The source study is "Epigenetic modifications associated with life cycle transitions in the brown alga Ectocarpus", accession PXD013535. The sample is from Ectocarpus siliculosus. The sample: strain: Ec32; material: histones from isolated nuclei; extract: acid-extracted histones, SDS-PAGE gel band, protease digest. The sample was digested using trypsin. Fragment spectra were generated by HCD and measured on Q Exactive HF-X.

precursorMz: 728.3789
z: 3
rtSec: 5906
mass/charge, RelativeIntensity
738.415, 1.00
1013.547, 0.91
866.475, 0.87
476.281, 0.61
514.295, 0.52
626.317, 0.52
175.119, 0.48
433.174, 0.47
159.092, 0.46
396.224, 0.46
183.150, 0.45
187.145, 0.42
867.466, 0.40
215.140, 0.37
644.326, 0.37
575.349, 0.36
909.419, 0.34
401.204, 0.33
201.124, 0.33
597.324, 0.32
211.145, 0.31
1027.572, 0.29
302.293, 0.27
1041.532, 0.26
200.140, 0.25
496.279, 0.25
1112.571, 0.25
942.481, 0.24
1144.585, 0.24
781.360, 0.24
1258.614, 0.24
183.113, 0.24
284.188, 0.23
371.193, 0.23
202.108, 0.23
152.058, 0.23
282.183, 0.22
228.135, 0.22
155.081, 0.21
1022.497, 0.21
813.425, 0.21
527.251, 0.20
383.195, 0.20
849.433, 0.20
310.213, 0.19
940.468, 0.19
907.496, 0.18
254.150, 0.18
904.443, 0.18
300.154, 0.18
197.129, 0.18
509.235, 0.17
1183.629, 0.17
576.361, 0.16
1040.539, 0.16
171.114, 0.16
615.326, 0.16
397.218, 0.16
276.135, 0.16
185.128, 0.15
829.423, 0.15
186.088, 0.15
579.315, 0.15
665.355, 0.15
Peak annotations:
* 175.119 = y1
* 476.281 = y4
* 575.349 = y5
* 738.415 = y6
* 866.475 = y7
* 1013.547 = y8
* 1144.585 = y9
* 1258.614 = y10
* 228.135 = b2
* 644.326 = b6
* 527.251 = b5-H2O
* 626.317 = b6-H2O
* 907.496 = b9-H2O
* 200.140 = a2
* 282.183 = int(PLA)
* 310.213 = int(VPL)
* 396.224 = int(PLAN)
Best match: QVESTVPLANMFQYVSTLR - high
Elemental formula: C97H155N25O30S; Calculated monoisotopic mass: 2182.1092 Da; Mass error: +2.6 ppm; Bond coverage: 10 of 18; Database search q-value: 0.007; Source protein: Elongation factor G, mitochondrial (PEFG, D8LFY4); Protein positions: 719-737; Species: Ectocarpus siliculosus